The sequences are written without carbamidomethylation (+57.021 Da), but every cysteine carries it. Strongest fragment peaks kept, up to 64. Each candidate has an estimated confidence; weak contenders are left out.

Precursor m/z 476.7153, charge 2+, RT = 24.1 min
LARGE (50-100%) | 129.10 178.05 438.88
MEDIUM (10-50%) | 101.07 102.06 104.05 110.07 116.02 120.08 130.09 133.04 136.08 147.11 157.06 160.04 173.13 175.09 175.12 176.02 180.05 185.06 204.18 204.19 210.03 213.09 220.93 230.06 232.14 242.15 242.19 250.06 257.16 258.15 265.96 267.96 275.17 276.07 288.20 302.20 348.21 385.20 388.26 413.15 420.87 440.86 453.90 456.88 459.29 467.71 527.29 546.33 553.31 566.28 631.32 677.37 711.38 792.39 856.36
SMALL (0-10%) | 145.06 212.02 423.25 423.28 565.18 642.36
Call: CDMSALQK (confidence 99%)
Molecular formula: C37H65N11O14S2; Error: +0.7 ppm; Share of listed intensity explained: 34%; Backbone bonds with an ion: 7 of 7; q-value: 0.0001; Source protein: SWI/SNF-related matrix-associated actin-dependent regulator of chromatin subfamily A member 2 (SMARCA2, P51531); Protein positions: 968-975; Observed mass: 951.416 Da; Stretches of unproven order: none
Peak annotations:
129.10  y_1-H2O
133.04  a_1
677.37  y_6
276.07  b_2
546.33  y_5
147.11  y_1
792.39  y_7
101.07  imm(Q)
388.26  y_3
104.05  imm(M)
258.15  y_2-NH3
467.71  p-H2O++
275.17  y_2
459.29  y_4
257.16  y_2-H2O
130.09  y_1-NH3
565.18  b_5

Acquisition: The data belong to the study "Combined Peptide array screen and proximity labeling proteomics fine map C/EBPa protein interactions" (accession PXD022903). The sample was prepared from Homo sapiens. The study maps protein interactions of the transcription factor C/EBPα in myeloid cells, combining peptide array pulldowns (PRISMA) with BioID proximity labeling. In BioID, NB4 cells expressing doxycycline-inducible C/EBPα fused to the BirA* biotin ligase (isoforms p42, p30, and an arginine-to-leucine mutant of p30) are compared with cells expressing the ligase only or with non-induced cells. The sample: strain: NB4; material: cells; genotype: BirA* ligase only (control); extract: neutravidin pulldown of biotinylated proteins; method: BioID, label-free DDA, Q Exactive HF-X. Protease used: trypsin. MS/MS fragmentation: HCD.